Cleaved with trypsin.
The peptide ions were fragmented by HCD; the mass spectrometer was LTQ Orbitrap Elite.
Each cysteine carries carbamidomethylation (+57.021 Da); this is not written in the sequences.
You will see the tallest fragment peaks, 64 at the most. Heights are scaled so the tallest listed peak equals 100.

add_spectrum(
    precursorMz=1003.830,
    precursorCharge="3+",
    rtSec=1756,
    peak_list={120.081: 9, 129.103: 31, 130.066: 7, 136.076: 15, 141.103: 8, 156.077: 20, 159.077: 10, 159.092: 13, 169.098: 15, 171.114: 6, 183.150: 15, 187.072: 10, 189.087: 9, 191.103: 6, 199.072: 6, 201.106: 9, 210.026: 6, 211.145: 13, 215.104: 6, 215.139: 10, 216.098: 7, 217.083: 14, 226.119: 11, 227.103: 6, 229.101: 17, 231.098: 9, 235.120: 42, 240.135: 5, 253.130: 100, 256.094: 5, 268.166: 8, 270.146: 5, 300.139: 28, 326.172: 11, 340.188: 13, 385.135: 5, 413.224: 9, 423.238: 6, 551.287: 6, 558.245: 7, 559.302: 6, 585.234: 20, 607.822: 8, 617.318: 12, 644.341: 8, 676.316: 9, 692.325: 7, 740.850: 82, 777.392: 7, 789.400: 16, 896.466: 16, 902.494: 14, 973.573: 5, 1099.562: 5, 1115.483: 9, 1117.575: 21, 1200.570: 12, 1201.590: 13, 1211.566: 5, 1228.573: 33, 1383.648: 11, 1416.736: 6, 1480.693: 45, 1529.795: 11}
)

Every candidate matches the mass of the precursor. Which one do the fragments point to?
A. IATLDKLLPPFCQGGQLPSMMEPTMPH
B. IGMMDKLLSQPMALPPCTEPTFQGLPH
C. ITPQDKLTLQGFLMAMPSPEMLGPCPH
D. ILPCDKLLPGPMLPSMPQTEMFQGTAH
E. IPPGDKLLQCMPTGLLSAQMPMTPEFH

B
Matching the b and y ions to the spectrum gives 2 for A, 17 for B, 3 for C, 1 for D and 3 for E.

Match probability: 99%
Annotation: y1 (156.077); y2 (253.130); y4 (423.238); y5 (551.287); y8 (896.466); y12 (1383.648); y12++ (692.325); y13 (1480.693); y13++ (740.850); b2 (171.114); b6 (676.316); b7 (789.400); b8 (902.494); b10 (1117.575); b10++ (559.302); b11++ (607.822); b14 (1529.795); y2-H2O (235.120); b10-H2O (1099.562); internal LP-CO (183.150); internal PM-CO (201.106); internal LP (211.145); internal SQ (216.098); internal QP (226.119); internal EP (227.103); internal PM (229.101); internal TE (231.098); internal GLP (268.166); internal PMA (300.139); internal PMAL (413.224); internal PPCTE (585.234); internal PTFQGL (644.341); imm(F) (120.081)